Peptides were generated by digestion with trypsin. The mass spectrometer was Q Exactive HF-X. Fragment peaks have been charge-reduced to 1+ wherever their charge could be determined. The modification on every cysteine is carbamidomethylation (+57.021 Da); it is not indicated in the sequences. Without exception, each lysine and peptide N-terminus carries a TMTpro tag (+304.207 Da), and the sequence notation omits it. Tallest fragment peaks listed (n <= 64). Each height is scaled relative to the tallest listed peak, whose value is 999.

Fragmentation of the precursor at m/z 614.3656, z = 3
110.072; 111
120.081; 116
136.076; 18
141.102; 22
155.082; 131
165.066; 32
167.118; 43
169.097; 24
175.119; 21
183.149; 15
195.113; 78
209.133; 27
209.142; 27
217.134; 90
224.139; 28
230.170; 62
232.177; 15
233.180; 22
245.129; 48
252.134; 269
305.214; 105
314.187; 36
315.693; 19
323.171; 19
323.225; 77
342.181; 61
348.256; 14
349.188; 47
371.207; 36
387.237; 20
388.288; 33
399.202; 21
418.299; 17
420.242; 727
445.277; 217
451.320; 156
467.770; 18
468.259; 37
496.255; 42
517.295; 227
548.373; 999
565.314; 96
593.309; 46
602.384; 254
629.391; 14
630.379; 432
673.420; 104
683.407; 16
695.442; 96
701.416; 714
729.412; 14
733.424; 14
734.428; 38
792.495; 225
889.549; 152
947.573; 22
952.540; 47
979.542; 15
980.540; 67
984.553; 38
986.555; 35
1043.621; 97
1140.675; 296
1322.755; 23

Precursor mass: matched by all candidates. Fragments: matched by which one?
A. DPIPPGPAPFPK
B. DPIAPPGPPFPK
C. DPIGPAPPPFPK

B, namely DPIAPPGPPFPK. Matched b and y ions: 7 for A, 13 for B and 10 for C.

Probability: 0.99
Annotated peaks: 120.081 [immonium F], 141.102 [AP-28 internal], 155.082 [PG internal], 167.118 [PP-28 internal], 169.097 [AP internal], 195.113 [PP internal], 217.134 [PF-28 internal], 245.129 [PF internal], 252.134 [PPG internal], 305.214 [whole tag], 323.171 [APPG internal], 342.181 [PPF internal], 349.188 [PPGP internal], 399.202 [GPPF internal], 420.242 [b1], 445.277 [y5(2+)], 451.320 [y1], 496.255 [PGPPF internal], 517.295 [b2], 548.373 [y2], 593.309 [PPGPPF internal], 602.384 [a3], 630.379 [b3], 673.420 [a4], 683.407 [b4-18], 695.442 [y3], 701.416 [b4], 792.495 [y4], 889.549 [y5], 952.540 [b7], 1043.621 [y7], 1140.675 [y8]